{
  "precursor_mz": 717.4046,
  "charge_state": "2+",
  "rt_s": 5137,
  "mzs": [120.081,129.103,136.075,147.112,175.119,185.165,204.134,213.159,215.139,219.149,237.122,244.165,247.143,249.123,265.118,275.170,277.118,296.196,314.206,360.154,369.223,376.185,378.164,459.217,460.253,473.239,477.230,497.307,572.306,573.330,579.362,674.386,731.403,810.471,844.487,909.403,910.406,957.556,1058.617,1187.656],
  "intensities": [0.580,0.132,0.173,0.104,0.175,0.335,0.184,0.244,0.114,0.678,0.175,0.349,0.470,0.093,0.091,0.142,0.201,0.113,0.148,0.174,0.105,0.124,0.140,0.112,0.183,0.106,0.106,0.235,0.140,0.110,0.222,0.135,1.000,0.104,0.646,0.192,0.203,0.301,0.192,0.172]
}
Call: VFETLLGTINAAGK - very high, 99%
Chemical formula: C65H108N16O20
Precursor mass error: +1.4 ppm
Share of listed intensity explained: 64%
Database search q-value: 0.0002
Order not fixed by the main ion series: V1-F2, N10-A11
Interpreted peaks:
* 120.081 = immonium F
* 129.103 = y1-H2O
* 147.112 = y1
* 204.134 = y2
* 215.139 = int(TL)
* 219.149 = a2
* 247.143 = b2
* 249.123 = int(FE-CO)
* 275.170 = y3
* 277.118 = int(FE)
* 360.154 = int(FET-H2O)
* 376.185 = b3
* 378.164 = int(FET)
* 459.217 = b4-H2O
* 460.253 = y5
* 477.230 = b4
* 572.306 = b5-H2O
* 573.330 = y6
* 674.386 = y7
* 731.403 = y8
* 844.487 = y9
* 1058.617 = y11
* 1187.656 = y12

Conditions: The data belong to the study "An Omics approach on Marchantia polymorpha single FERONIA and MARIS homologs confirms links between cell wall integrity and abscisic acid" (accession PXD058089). The sample comes from Marchantia polymorpha. Recorded for this sample: run type: fraction series; material: thallus with rhizoids; pooled conditions: Tak-1, Tak-2, Mpfer-1, Mpmri-1; extract: strong cation exchange fractionation; fraction: SCX fraction 6. The protein sample was treated with trypsin for digestion. Peptides were fragmented with HCD and the spectra were recorded on Q Exactive Plus.